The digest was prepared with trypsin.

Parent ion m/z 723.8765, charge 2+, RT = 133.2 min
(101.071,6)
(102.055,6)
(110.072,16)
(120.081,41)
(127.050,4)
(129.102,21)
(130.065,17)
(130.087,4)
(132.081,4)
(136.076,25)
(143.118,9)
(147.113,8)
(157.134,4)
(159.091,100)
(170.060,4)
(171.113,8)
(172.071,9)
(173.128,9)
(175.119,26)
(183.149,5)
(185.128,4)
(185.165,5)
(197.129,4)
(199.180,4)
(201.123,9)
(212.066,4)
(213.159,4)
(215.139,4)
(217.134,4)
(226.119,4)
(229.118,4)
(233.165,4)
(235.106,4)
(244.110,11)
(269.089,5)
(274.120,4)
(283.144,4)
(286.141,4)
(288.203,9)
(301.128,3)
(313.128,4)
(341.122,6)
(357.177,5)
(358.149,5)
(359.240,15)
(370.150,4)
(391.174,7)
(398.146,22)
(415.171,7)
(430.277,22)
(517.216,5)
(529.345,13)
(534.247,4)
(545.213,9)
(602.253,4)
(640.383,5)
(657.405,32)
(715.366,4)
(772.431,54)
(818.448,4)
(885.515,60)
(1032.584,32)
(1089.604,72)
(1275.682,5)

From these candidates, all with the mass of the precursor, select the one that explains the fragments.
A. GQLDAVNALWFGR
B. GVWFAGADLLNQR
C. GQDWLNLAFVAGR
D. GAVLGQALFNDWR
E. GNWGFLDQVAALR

GNWGFLDQVAALR, listed as E.

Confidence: 99%
Fragment matches:
- imm. Q, 101.071
- imm. F, 120.081
- int VA-CO, 143.118
- int AL-CO, 157.134
- imm. W, 159.091
- int VA, 171.113
- b(2), 172.071
- y(1), 175.119
- int AL, 185.128
- int LD-CO, 201.123
- int LD, 229.118
- y(2), 288.203
- int NW, 301.128
- b(3)-NH3, 341.122
- int LDQ, 357.177
- b(3), 358.149
- y(3), 359.240
- int WGF, 391.174
- b(4)-NH3, 398.146
- b(4), 415.171
- y(4), 430.277
- y(5), 529.345
- b(5)-NH3, 545.213
- y(6)-NH3, 640.383
- y(6), 657.405
- parent-NH3 2+, 715.366
- y(7), 772.431
- y(8), 885.515
- y(9), 1032.584
- y(10), 1089.604
- y(11), 1275.682